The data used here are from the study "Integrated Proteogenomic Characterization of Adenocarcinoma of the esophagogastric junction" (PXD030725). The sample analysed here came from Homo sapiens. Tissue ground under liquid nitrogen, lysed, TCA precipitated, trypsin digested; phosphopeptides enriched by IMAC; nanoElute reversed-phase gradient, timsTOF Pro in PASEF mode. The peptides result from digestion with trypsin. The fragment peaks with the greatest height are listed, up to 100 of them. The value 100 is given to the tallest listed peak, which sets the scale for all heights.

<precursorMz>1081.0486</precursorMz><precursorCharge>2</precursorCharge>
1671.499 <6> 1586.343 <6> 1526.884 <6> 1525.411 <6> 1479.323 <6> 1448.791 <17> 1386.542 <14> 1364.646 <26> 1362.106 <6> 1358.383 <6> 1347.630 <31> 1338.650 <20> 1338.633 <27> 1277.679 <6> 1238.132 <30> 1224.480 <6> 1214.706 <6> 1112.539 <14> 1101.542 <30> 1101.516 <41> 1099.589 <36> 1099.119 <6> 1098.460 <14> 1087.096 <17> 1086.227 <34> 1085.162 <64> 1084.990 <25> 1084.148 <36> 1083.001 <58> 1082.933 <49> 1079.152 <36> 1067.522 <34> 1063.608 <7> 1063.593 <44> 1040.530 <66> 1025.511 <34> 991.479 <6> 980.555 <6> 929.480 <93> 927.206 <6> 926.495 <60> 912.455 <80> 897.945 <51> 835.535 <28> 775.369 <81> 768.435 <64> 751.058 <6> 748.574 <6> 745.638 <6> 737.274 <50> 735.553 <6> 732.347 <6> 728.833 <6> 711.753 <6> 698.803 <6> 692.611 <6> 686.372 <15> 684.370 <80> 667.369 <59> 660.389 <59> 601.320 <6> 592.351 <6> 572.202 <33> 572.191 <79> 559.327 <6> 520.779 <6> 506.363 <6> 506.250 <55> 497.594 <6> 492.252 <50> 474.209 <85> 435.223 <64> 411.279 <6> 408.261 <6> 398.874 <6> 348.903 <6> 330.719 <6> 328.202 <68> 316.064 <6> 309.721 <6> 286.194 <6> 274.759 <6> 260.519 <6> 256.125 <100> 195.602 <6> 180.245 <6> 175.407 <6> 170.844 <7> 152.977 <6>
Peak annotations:
b3: 256.125
y6: 660.389
b7: 684.370
y9: 1025.511
y10: 1112.539
b13: 1338.633
Top candidate: (+26)-AGTLIMALHDSSDYLLESAK [very low]